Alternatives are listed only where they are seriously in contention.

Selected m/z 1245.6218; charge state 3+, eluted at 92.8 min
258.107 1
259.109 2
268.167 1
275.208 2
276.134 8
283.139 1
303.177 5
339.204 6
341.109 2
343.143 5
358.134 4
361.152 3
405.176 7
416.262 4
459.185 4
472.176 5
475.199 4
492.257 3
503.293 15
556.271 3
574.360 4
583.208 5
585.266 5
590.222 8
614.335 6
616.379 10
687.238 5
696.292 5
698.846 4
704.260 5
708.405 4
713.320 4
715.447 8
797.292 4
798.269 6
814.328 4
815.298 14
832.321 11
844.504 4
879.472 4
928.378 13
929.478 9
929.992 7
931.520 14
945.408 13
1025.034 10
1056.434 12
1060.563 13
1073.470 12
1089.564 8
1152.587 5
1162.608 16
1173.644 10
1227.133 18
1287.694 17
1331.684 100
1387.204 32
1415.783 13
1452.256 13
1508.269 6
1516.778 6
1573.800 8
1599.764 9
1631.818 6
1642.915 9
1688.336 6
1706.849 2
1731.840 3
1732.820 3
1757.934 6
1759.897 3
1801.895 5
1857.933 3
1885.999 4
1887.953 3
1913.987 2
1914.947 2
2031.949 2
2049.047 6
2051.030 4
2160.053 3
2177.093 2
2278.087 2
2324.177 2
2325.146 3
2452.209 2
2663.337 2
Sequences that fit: {"MTQNDNQLQPIQFQYQDNIKNLESEVLSLQR": "99%"}
Mods: none | Error: +1.8 ppm | Backbone bonds with an ion: 24 of 30 | Neutral mass: 3733.844 Da
Peak assignments:
- 303.177: y2
- 416.262: y3
- 503.293: y4
- 616.379: y5
- 715.447: y6
- 931.520: y8
- 1060.563: y9
- 1173.644: y10
- 1287.694: y11
- 1415.783: y12
- 708.405: y12^2
- 1642.915: y14
- 1757.934: y15
- 879.472: y15^2
- 1885.999: y16
- 2049.047: y17
- 1025.034: y17^2
- 2177.093: y18
- 2324.177: y19
- 1162.608: y19^2
- 2452.209: y20
- 1331.684: y22^2
- 1452.256: y24^2
- 361.152: b3
- 475.199: b4
- 590.222: b5
- 704.260: b6
- 832.321: b7
- 945.408: b8
- 1073.470: b9
- 1387.204: y23-NH3^2
- 343.143: b3-H2O
- 687.238: b6-NH3
- 814.328: b7-H2O
- 815.298: b7-NH3
- 928.378: b8-NH3
- 1056.434: b9-NH3
- 276.134: internal QF
- 339.204: internal LQP
- 358.134: internal QND
- 459.185: internal TQND
- 472.176: internal QNDN

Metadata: Sample: Mus musculus. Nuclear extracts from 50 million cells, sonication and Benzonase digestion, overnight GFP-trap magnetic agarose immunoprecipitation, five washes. Sample conditions: material: nuclear extract; extract: GFP-trap immunoprecipitate. Peptides were generated by digestion with trypsin. Mass spectrometer Q Exactive HF-X, fragmentation HCD.